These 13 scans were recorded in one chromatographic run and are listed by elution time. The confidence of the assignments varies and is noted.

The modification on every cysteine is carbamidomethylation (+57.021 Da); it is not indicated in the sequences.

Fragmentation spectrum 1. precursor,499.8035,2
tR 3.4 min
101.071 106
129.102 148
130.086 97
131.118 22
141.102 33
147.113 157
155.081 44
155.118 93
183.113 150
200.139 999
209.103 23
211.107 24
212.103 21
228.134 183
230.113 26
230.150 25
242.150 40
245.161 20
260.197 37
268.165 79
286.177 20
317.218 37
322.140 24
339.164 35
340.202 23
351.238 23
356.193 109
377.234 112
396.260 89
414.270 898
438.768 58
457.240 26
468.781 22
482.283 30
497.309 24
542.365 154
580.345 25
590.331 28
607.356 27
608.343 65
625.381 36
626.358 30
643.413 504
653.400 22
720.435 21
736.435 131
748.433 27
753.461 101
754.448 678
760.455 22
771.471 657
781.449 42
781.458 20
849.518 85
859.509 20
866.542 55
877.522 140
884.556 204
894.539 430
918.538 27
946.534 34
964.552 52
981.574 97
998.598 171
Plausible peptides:
  QVQLAVNVK: 45%
Precursor neutral mass: 997.592 Da
Labelled peaks: y(1)+ = 147.113 | y(4)++ = 230.150 | y(6)+ = 643.413 | y(7)+ = 771.471 | b(2)+ = 228.134 | b(3)+ = 356.193 | y(1)-H2O+ = 129.102 | y(1)-NH3+ = 130.086 | y(7)-NH3+ = 754.448 | b(2)-NH3+ = 211.107 | b(3)-NH3+ = 339.164 | a(1)+ = 101.071 | a(2)+ = 200.139 | p+ = 998.598 | int(QL) = 242.150

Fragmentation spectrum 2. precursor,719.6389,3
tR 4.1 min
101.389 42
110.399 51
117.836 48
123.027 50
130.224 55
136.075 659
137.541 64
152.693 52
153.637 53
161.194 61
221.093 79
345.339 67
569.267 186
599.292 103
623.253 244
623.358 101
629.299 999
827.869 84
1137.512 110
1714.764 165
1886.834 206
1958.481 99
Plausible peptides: not identified
Precursor neutral mass: 2155.895 Da

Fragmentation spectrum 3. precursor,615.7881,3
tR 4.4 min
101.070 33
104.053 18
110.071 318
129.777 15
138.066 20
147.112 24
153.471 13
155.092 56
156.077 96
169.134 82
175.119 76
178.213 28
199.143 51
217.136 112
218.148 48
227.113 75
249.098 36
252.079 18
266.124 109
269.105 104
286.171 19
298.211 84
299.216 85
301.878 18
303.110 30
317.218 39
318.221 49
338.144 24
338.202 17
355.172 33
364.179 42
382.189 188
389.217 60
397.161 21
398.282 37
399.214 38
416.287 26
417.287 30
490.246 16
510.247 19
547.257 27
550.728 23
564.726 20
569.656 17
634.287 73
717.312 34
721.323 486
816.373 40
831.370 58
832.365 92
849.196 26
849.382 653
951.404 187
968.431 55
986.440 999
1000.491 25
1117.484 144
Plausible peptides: unidentified
Precursor neutral mass: 1844.342 Da

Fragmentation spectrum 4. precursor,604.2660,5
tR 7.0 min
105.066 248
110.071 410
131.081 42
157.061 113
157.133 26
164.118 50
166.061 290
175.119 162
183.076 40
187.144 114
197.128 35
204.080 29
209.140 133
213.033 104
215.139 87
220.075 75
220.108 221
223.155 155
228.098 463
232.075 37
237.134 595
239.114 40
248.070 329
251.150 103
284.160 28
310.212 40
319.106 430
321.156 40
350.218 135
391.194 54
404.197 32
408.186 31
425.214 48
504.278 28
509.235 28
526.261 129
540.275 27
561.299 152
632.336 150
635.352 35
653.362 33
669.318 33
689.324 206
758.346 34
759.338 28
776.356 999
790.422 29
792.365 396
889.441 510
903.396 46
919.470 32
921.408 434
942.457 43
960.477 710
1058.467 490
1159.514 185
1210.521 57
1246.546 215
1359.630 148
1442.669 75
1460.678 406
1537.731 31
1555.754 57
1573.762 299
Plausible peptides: no confident match
Precursor neutral mass: 3016.294 Da
Part of the spectrum fits: VHITLSTHECAGLSER (3+), giving y(1)+ = 175.119 | b(2)+ = 237.134 | b(3)+ = 350.218 | y(3)+ = 391.194 | y(4)+ = 504.278 | y(5)+ = 561.299 | y(6)+ = 632.336 | y(7)+ = 792.365 | y(8)+ = 921.408 | y(9)+ = 1058.467 | y(10)+ = 1159.514 | y(11)+ = 1246.546 | y(12)+ = 1359.630 | y(13)+ = 1460.678 | y(14)+ = 1573.762

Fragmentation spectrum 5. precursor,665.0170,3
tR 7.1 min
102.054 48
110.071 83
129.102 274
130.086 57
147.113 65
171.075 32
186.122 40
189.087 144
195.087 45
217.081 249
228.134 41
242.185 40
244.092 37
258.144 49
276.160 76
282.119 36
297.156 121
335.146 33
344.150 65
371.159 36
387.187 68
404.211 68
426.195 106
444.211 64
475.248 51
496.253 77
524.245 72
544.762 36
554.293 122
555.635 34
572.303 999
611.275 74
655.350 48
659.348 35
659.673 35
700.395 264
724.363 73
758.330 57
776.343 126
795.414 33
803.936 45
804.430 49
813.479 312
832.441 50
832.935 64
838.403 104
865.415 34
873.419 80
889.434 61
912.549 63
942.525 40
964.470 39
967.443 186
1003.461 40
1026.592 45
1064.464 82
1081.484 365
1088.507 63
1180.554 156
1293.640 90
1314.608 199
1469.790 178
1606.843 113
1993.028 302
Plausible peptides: no reliable match
Precursor neutral mass: 1992.029 Da

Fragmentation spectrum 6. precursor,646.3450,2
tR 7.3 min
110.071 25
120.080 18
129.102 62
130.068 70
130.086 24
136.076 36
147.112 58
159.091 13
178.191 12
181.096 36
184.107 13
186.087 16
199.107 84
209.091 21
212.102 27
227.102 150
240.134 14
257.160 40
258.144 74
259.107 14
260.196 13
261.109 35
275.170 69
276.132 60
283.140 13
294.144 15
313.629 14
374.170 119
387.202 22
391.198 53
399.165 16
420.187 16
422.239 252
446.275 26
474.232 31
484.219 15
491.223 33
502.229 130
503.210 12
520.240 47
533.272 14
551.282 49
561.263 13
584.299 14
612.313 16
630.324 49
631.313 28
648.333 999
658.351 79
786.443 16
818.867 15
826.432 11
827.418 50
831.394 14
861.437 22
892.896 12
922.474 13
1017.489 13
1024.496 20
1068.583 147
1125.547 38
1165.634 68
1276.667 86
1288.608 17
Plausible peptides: not identified
Precursor neutral mass: 1290.675 Da

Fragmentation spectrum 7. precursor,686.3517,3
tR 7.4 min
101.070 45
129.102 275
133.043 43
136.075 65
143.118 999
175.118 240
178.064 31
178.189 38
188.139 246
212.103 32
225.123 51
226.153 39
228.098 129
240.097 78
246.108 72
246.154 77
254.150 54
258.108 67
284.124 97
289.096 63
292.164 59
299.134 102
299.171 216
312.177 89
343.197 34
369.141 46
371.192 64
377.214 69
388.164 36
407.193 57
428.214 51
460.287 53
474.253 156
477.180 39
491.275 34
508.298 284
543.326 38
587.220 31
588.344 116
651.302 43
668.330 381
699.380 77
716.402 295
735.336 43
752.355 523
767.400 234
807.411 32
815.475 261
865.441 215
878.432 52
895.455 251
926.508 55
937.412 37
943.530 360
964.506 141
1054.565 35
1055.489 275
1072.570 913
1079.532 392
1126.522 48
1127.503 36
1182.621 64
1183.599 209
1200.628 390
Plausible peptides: unassigned
Precursor neutral mass: 2056.033 Da

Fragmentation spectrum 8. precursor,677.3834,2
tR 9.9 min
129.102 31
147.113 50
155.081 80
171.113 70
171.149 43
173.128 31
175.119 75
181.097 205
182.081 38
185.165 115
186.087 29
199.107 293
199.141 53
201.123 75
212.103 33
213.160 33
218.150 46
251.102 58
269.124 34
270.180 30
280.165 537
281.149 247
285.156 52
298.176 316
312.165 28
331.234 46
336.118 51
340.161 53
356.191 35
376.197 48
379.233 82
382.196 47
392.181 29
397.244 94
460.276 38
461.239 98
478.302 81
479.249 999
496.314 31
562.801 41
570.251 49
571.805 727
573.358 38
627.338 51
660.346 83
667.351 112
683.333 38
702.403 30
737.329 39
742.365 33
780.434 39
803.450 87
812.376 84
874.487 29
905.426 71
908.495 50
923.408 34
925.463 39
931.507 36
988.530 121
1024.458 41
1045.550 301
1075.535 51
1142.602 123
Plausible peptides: unassigned
Precursor neutral mass: 1352.752 Da

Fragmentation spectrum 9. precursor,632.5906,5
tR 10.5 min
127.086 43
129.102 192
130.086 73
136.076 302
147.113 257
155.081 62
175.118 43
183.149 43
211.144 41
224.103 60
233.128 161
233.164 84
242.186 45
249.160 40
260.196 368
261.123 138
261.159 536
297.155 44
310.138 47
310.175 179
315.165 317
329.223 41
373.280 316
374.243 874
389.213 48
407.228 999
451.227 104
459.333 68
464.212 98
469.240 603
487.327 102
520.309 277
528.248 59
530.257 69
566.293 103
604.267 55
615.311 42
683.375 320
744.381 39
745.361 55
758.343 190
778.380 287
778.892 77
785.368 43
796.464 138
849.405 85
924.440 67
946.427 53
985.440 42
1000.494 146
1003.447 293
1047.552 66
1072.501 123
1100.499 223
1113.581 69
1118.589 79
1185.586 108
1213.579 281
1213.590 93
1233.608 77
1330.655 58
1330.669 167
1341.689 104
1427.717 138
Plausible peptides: no reliable match
Precursor neutral mass: 3157.917 Da

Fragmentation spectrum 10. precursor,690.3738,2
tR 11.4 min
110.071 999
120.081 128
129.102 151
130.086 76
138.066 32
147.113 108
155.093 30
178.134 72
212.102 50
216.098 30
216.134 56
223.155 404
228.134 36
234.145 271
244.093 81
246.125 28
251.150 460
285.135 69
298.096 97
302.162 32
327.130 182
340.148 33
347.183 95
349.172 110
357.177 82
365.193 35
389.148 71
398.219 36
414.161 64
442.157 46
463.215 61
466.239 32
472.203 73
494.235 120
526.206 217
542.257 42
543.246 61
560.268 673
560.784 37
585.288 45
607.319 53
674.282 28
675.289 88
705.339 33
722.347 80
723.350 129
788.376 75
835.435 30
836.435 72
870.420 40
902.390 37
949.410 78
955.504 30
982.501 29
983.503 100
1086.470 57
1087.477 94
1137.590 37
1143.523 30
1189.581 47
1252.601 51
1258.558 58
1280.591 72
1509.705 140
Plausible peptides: not identified
Precursor neutral mass: 1378.733 Da

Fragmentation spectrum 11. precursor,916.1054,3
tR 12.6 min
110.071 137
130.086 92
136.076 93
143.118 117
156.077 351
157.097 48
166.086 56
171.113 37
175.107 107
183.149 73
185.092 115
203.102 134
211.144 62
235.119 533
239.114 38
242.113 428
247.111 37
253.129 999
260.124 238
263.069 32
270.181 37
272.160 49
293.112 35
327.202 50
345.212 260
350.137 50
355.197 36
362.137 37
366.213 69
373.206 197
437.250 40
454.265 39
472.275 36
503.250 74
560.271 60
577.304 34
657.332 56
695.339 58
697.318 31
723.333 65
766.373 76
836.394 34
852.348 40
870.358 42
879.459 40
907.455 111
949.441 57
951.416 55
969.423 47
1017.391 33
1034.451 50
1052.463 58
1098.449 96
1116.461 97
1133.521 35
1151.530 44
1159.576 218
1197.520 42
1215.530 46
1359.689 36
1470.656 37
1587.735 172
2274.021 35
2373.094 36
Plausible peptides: unassigned
Precursor neutral mass: 2745.294 Da

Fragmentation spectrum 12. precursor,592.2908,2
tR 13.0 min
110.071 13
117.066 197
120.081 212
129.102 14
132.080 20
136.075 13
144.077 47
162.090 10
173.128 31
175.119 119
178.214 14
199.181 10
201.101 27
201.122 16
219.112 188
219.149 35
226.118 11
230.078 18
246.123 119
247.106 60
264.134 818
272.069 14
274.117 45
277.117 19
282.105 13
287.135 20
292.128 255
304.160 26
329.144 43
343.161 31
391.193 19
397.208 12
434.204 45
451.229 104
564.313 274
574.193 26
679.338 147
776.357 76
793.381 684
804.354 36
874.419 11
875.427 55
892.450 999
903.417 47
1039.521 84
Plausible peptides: no reliable match
Precursor neutral mass: 1182.567 Da

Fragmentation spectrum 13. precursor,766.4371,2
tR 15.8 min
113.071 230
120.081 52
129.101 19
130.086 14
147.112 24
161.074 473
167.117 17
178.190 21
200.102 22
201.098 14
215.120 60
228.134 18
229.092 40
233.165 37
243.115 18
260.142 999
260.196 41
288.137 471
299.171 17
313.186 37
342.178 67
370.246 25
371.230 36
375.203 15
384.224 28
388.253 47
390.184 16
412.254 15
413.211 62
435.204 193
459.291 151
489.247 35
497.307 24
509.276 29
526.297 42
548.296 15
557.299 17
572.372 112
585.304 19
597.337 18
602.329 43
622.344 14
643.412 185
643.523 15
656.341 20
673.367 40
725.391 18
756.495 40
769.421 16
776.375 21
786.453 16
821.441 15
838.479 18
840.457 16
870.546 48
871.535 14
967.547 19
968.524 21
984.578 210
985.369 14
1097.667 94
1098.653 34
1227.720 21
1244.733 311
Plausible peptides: no confident match
Precursor neutral mass: 1530.860 Da

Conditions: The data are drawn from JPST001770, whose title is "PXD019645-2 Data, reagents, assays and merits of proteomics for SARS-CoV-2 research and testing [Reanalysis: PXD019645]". Digest: trypsin. Data were collected on Orbitrap Fusion Lumos.